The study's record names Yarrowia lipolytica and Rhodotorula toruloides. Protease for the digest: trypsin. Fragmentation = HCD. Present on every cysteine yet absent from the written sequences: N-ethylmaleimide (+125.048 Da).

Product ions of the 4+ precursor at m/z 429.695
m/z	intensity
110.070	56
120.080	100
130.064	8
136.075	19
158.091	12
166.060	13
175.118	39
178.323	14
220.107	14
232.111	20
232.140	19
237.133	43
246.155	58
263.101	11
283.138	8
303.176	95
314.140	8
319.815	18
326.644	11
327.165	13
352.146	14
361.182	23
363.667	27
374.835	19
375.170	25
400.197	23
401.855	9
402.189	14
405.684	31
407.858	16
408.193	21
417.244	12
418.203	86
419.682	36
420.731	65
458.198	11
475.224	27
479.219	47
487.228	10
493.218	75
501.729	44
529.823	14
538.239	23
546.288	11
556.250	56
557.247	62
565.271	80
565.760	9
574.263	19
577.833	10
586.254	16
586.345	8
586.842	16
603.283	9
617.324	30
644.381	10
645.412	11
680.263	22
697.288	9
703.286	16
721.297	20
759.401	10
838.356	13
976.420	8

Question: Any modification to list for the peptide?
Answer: The answer is no.

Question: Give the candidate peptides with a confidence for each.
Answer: HNDREWFQQNDAR (99%)

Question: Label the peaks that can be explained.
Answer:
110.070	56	Imm-H
120.080	100	Imm-F
130.064	8	?
136.075	19	?
158.091	12	y1-17
166.060	13	?
175.118	39	y1
178.323	14	?
220.107	14	?
232.111	20	?
232.140	19	?
237.133	43	?
246.155	58	y2
263.101	11	?
283.138	8	?
303.176	95	?
314.140	8	?
319.815	18	?
326.644	11	b5^2+
327.165	13	?
352.146	14	?
361.182	23	y3
363.667	27	?
374.835	19	?
375.170	25	?
400.197	23	?
401.855	9	?
402.189	14	?
405.684	31	?
407.858	16	?
408.193	21	?
417.244	12	?
418.203	86	?
419.682	36	b6^2+
420.731	65	?
458.198	11	y4-17
475.224	27	y4
479.219	47	?
487.228	10	?
493.218	75	b7^2+
501.729	44	?
529.823	14	?
538.239	23	?
546.288	11	?
556.250	56	?
557.247	62	b8^2+
565.271	80	?
565.760	9	?
574.263	19	?
577.833	10	?
586.254	16	y5-17
586.345	8	?
586.842	16	?
603.283	9	y5
617.324	30	?
644.381	10	?
645.412	11	?
680.263	22	?
697.288	9	?
703.286	16	?
721.297	20	?
759.401	10	?
838.356	13	b6
976.420	8	?

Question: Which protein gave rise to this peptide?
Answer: RHTO0S10e00188g1_1 (RHTO0S_10e00188g, A0A061B4N8, Rhodotorula toruloides), residues 162 to 174; the same sequence is also encoded elsewhere (other genes: 2).

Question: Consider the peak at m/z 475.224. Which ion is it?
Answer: That's y4 at m/z 475.224, in other words the last 4 residues (NDAR), charge 1+.